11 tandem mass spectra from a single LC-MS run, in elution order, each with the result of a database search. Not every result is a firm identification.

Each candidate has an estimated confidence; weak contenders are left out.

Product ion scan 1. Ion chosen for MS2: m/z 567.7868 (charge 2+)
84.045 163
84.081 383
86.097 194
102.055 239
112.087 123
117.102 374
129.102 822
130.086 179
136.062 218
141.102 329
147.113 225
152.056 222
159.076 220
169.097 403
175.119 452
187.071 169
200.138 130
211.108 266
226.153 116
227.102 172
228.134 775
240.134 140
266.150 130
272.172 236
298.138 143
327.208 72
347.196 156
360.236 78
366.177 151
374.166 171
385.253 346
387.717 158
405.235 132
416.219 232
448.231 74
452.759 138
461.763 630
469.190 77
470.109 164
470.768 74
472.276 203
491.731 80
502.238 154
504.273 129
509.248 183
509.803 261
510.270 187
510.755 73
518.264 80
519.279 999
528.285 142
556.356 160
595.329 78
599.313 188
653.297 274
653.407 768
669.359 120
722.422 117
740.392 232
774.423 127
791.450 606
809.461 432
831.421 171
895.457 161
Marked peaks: 147.11 is y1 +K, 360.24 is y3 +GR, 556.36 is y5 +PV, 653.41 is y6 +P, 327.21 is y6²⁺, 228.13 is b2 +VQ, 129.10 is y1-H2O, 130.09 is y1-NH3, 809.46 is y8-H3PO4, 405.24 is y8-H3PO4²⁺, 509.25 is y9-H2O²⁺, 211.11 is b2-NH3, 298.14 is b3-NH3, 200.14 is a2, 84.05 is immonium Q-NH3, 84.08 is immonium K-NH3, 112.09 is immonium R-NH3
Peptide: VQSS(ph)PPVGRK, 95%
Modified residues: phosphorylation on S4; Chemical formula: C45H80N15O17P; Backbone bonds with an ion: 5 of 9

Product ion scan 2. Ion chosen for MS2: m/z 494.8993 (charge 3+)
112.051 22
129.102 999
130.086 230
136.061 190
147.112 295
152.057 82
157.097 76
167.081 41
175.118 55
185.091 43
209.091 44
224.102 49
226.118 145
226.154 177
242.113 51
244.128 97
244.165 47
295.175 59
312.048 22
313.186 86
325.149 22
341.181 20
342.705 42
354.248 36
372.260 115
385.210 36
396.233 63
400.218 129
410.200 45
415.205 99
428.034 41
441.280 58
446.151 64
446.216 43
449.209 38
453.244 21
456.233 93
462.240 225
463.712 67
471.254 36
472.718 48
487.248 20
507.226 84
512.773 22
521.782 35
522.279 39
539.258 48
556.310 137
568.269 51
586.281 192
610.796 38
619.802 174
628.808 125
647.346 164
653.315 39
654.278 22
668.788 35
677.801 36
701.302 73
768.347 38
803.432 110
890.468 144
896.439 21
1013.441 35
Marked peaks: 147.11 is y1 +K, 415.21 is y3 +HM, 586.28 is y5 +GN, 677.80 is y12²⁺, 129.10 is b2²⁺ +KK, 449.21 is b8²⁺, 668.79 is b12²⁺, 130.09 is y1-NH3, 628.81 is y12-H3PO4²⁺, 400.22 is b8-H3PO4²⁺, 619.80 is b12-H3PO4²⁺, 462.24 is precursor-H3PO4³⁺
Peptide: KKS(ph)LSGSEGNHMK, 35%; or KKSLSGS(ph)EGNHMK, 30%; or KKSLS(ph)GSEGNHMK, 25%

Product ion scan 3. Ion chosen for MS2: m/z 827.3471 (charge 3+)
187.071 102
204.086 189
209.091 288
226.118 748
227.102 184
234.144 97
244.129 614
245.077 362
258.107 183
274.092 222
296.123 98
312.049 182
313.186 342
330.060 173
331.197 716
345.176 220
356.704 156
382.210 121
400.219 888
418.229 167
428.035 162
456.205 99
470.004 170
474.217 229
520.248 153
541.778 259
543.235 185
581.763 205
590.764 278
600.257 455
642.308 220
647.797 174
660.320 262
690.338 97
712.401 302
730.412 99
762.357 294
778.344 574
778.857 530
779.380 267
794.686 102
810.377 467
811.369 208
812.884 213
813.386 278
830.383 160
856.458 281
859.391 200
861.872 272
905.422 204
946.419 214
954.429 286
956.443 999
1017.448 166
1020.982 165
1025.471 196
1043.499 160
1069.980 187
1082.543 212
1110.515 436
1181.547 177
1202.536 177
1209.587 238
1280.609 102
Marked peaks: 234.14 is y2 +SK, 331.20 is y3 +P, 810.38 is y7, 954.43 is y9 +GS, 590.76 is y11²⁺ +PE, 244.13 is b2 +DK, 345.18 is b3 +T, 474.22 is b4 +E, 660.32 is b6 +SV, 905.42 is b9 +TSG, 313.19 is y3-H2O, 400.22 is y4-H3PO4, 712.40 is y7-H3PO4, 356.70 is y7-H3PO4²⁺, 856.46 is y9-H3PO4, 1082.54 is y11-H3PO4, 541.78 is y11-H3PO4²⁺, 581.76 is y11-H2O²⁺, 861.87 is y17-H3PO4²⁺, 1069.98 is y21-H3PO4²⁺, 226.12 is b2-H2O, 227.10 is b2-NH3, 456.21 is b4-H2O, 543.24 is b5-H2O, 642.31 is b6-H2O, 830.38 is b8-H2O, 1202.54 is b12-H3PO4, 794.69 is precursor-H3PO4³⁺, 187.07 is internal-EG
Peptide: DKTESVTSGPMS(ph)PEGSPSKS(ph)PSK, 80%; or DKTESVTSGPMS(ph)PEGSPS(ph)KSPSK, 15%

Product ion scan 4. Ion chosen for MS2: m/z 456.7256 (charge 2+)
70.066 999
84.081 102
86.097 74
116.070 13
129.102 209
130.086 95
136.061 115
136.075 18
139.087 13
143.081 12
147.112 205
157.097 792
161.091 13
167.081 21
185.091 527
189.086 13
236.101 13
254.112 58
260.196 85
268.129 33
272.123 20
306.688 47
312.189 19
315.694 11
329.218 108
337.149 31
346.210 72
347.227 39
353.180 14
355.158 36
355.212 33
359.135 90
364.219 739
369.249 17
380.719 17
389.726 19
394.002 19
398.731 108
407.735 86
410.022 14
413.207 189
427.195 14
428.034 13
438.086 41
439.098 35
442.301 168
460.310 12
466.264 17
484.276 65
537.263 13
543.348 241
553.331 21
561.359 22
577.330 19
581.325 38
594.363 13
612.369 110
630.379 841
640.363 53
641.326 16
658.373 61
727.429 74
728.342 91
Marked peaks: 147.11 is y1 +K, 260.20 is y2 +L, 427.20 is y3 +S(ph), 641.33 is y5 +TI, 413.21 is y7²⁺ +PS, 185.09 is b2 +SP, 272.12 is b3 +S, 129.10 is y1-H2O, 130.09 is y1-NH3, 329.22 is y3-H3PO4, 442.30 is y4-H3PO4, 543.35 is y5-H3PO4, 630.38 is y6-H3PO4, 315.69 is y6-H3PO4²⁺, 727.43 is y7-H3PO4, 364.22 is y7-H3PO4²⁺, 167.08 is b2-H2O, 254.11 is b3-H2O, 355.16 is b4-H2O, 157.10 is a2, 407.74 is precursor-H3PO4²⁺, 161.09 is internal-ST-CO, 189.09 is internal-ST, 70.07 is immonium P, 84.08 is immonium K-NH3, 86.10 is immonium L/I
Peptide: SPSTIS(ph)LK, 75%; or SPST(ph)ISLK, 20%

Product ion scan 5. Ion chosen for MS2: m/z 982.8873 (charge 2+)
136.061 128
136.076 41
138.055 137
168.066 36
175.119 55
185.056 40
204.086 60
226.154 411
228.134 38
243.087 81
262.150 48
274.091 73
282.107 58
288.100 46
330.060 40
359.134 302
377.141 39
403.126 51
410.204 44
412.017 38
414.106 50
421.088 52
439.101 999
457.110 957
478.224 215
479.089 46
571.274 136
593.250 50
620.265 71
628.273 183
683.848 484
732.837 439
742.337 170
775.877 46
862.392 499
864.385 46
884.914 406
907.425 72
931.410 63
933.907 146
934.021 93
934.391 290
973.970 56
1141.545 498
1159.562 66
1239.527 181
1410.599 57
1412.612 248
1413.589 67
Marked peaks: 175.12 is y1 +R, 262.15 is y2 +S, 478.22 is y4 +ES, 593.25 is y5 +D, 862.39 is y8 +PTA, 1239.53 is y11 +PLS(ph), 620.27 is y11²⁺, 732.84 is y13²⁺ +PK, 931.41 is y9-H3PO4, 1141.55 is y11-H3PO4, 571.27 is y11-H3PO4²⁺, 683.85 is y13-H3PO4²⁺, 288.10 is b3-H3PO4, 403.13 is b4-H3PO4, 628.27 is b6-H3PO4, 933.91 is precursor-H3PO4²⁺
Peptide: S(ph)MSDPKPLS(ph)PTADESSR, 75%; or SMS(ph)DPKPLS(ph)PTADESSR, 20%

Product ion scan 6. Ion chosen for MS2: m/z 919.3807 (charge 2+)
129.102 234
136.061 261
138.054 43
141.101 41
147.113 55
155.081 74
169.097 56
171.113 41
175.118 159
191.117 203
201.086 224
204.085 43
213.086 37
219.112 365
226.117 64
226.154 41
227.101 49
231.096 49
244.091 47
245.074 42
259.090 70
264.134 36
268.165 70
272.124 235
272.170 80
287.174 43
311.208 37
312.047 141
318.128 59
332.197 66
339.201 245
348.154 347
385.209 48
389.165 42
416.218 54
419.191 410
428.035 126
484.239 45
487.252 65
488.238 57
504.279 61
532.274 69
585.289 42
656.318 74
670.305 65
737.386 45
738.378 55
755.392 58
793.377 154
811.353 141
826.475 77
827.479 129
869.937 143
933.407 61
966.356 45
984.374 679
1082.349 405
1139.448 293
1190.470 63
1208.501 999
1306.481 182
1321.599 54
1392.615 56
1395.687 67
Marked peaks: 147.11 is y1 +K, 484.24 is y4 +SYS, 670.31 is y6 +GE, 1306.48 is y11, 219.11 is b2 +FA, 348.15 is b3 +E, 419.19 is b4 +A, 532.27 is b5 +L, 129.10 is y1-H2O, 1208.50 is y11-H3PO4, 1321.60 is y12-H3PO4, 1392.62 is y13-H3PO4, 191.12 is a2, 504.28 is a5, 272.12 is internal-AEA, 385.21 is internal-AEAL
Peptide: FAEALPS(ph)NEEGESYSK, 90%
Modified residues: phosphorylation on S7; Chemical formula: C76H113N18O33P; Backbone bonds with an ion: 7 of 15

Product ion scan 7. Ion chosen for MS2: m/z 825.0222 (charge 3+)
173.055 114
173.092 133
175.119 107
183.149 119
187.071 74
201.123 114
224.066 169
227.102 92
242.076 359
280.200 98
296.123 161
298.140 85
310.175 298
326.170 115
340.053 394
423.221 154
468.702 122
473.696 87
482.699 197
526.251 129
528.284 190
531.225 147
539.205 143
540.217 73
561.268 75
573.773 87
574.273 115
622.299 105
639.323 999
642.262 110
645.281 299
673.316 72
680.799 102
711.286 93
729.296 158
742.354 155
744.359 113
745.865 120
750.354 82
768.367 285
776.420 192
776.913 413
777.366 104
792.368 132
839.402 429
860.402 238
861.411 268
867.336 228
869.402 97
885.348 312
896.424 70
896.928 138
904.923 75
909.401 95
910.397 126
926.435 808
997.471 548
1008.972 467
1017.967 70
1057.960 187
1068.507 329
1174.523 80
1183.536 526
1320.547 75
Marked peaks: 175.12 is y1 +R, 639.32 is y5, 768.37 is y6 +E, 839.40 is y7 +A, 926.44 is y8 +S, 997.47 is y9 +A, 1068.51 is y10 +A, 1183.54 is y11 +D, 745.87 is y14²⁺ +PPI, 173.09 is b2 +TA, 642.26 is b6, 729.30 is b7 +S, 622.30 is y5-NH3, 750.35 is y6-H2O, 909.40 is y8-NH3, 711.29 is b7-H2O, 885.35 is b9-H3PO4, 792.37 is precursor-H3PO4³⁺, 187.07 is internal-DA, 227.10 is internal-EP, 298.14 is internal-AEP, 326.17 is internal-PID, 423.22 is internal-PPID
Peptide: TAAC(cam)HTSSS(ph)PPIDAASAEPYGFR, 70%; or TAAC(cam)HTSS(ph)SPPIDAASAEPYGFR, 25%

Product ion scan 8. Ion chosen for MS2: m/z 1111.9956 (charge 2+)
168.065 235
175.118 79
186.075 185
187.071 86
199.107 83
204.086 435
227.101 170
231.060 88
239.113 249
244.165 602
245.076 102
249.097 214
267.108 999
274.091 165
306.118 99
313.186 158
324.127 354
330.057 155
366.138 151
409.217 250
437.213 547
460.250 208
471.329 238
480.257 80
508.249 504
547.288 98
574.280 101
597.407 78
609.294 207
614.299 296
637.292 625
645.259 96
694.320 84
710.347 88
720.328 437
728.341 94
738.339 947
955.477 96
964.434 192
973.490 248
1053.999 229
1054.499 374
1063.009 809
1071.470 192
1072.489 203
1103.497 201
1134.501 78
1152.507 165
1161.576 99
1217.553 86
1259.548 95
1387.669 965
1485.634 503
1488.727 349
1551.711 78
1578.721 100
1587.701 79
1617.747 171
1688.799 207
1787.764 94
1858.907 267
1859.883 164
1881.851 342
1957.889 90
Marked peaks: 244.17 is y2 +PK, 645.26 is y5 +SFS(ph), 1071.47 is y9, 1259.55 is y11 +TS, 1485.63 is y13 +PE, 267.11 is b2 +HE, 324.13 is b3 +G, 437.21 is b4 +L, 508.25 is b5 +A, 637.29 is b6 +E, 738.34 is b7 +T, 964.43 is b9 +PE, 1152.51 is b11 +TS, 1578.72 is b15, 313.19 is y3-H3PO4, 460.25 is y4-H3PO4, 547.29 is y5-H3PO4, 973.49 is y9-H3PO4, 1161.58 is y11-H3PO4, 1387.67 is y13-H3PO4, 1488.73 is y14-H3PO4, 1617.75 is y15-H3PO4, 1688.80 is y16-H3PO4, 1858.91 is y18-H3PO4, 249.10 is b2-H2O, 306.12 is b3-H2O, 720.33 is b7-H2O, 1134.50 is b11-H2O, 1881.85 is b18-H3PO4, 239.11 is a2, 409.22 is a4, 480.26 is a5, 609.29 is a6, 710.35 is a7, 1063.01 is precursor-H3PO4²⁺, 187.07 is internal-EG, 199.11 is internal-TP, 227.10 is internal-PE
Peptide: HEGLAETPETSPESLSFS(ph)PK, 99%
Modified residues: phosphorylation on S18; Chemical formula: C93H144N23O38P; Backbone bonds with an ion: 10 of 19

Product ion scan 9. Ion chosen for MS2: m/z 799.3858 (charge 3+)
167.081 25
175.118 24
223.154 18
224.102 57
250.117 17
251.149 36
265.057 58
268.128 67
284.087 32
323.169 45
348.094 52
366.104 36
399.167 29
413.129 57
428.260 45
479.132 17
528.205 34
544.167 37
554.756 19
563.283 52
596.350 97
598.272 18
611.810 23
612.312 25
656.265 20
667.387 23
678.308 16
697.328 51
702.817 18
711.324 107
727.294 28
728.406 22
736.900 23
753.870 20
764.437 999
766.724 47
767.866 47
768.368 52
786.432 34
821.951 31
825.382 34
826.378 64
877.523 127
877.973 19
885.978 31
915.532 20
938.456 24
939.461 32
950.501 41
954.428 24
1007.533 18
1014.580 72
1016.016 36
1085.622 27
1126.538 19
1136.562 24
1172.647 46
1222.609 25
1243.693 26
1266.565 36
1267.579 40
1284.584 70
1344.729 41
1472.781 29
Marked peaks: 175.12 is y1 +R, 428.26 is y4 +PVG, 596.35 is y6 +PA, 667.39 is y7 +A, 764.44 is y8 +P, 877.52 is y9 +L, 1014.58 is y10 +H, 1085.62 is y11 +A, 1172.65 is y12 +S, 1243.69 is y13 +A, 1344.73 is y14 +T, 1472.78 is y15 +Q, 736.90 is y15²⁺, 786.43 is y16²⁺ +V, 821.95 is y17²⁺ +A, 885.98 is y18²⁺ +Q, 950.50 is y19²⁺ +E, 1016.02 is y20²⁺ +M, 265.06 is b2 +S(ph)P, 366.10 is b3 +T, 167.08 is b2-H3PO4, 268.13 is b3-H3PO4, 348.09 is b3-H2O, 399.17 is b4-H3PO4, 479.13 is b4-H2O, 528.21 is b5-H3PO4, 656.27 is b6-H3PO4, 826.38 is b8-H3PO4, 954.43 is b9-H3PO4, 1284.58 is b13-H3PO4, 711.32 is b14-H3PO4²⁺, 767.87 is b15-H3PO4²⁺, 766.72 is precursor-H3PO4³⁺, 223.15 is internal-HL-CO, 251.15 is internal-HL, 768.37 is b15-H3PO4²⁺ M+1
Peptide: S(ph)PTMEQAVQTASAHLPAPAPVGR, 99%
Modified residues: phosphorylation on S1; Chemical formula: C99H163N30O35PS; Backbone bonds with an ion: 18 of 22

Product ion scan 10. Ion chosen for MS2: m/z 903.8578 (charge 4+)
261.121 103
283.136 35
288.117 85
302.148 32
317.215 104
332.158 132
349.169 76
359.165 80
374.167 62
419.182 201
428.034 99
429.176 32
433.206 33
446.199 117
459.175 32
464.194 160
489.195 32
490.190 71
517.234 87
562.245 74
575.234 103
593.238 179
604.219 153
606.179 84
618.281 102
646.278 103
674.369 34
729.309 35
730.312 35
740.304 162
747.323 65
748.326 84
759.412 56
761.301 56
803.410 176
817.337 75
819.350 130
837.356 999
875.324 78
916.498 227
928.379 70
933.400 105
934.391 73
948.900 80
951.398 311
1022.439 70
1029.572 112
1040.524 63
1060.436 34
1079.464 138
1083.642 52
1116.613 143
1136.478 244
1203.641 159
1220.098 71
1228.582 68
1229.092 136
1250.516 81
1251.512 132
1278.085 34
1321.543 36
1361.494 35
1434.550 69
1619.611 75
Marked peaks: 349.17 is y3 +DSK, 464.19 is y4 +D, 593.24 is y5 +E, 740.30 is y6 +F, 837.36 is y7 +P, 419.18 is y7²⁺, 951.40 is y8 +N, 1022.44 is y9 +A, 1079.46 is y10 +G, 1136.48 is y11 +G, 1250.52 is y12 +N, 1321.54 is y13 +A, 283.14 is b3 +GQP, 446.20 is b4 +Y, 517.23 is b5 +A, 618.28 is b6 +T, 747.32 is b7 +E, 933.40 is b8 +W, 575.23 is y5-H2O, 288.12 is y5-H2O²⁺, 819.35 is y7-H2O, 817.34 is y17-H3PO4²⁺, 429.18 is b4-NH3, 729.31 is b7-H2O, 1619.61 is b15-H2O, 261.12 is internal-PY, 302.15 is internal-PFG, 332.16 is internal-PYA, 374.17 is internal-PFE, 433.21 is internal-PYAT, 489.20 is internal-PFED, 562.25 is internal-PYATE, 604.22 is internal-PFEDD, 748.33 is internal-PYATEW
Peptide: GQPYATEWSDDESGNPFGGS(ph)EANGGANPFEDDSK, 45%; or GQPYATEWSDDES(ph)GNPFGGSEANGGANPFEDDSK, 30%; or GQPYATEWS(ph)DDESGNPFGGSEANGGANPFEDDSK, 25%

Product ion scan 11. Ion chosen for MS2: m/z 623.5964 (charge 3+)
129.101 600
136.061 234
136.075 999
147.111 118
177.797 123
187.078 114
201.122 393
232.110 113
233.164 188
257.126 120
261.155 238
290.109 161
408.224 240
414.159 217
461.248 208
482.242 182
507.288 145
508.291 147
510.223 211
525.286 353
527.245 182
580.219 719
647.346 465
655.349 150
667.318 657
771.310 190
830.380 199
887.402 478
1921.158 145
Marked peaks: 147.11 is y1 +K, 261.16 is y2 +N, 408.22 is y3 +F, 507.29 is y4 +V, 667.32 is y5 +C(cam), 830.38 is y6 +Y, 887.40 is y7 +G, 129.10 is y1-H2O, 414.16 is b4-H3PO4, 527.25 is b5-H3PO4, 771.31 is b7-H3PO4, 136.08 is immonium Y
Peptide: TDS(ph)QLEDLGYC(cam)VFNK, 50%; or T(ph)DSQLEDLGYC(cam)VFNK, 45%

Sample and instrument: Organisms in this study: Macaca mulatta and Rattus norvegicus. Conditions of this sample: material: dorsolateral prefrontal cortex; time: 15.5 years of age; age group: young; extract: heat-stable fraction, TiO2 phosphopeptide enrichment. The digestion used trypsin. Instrument | Q Exactive.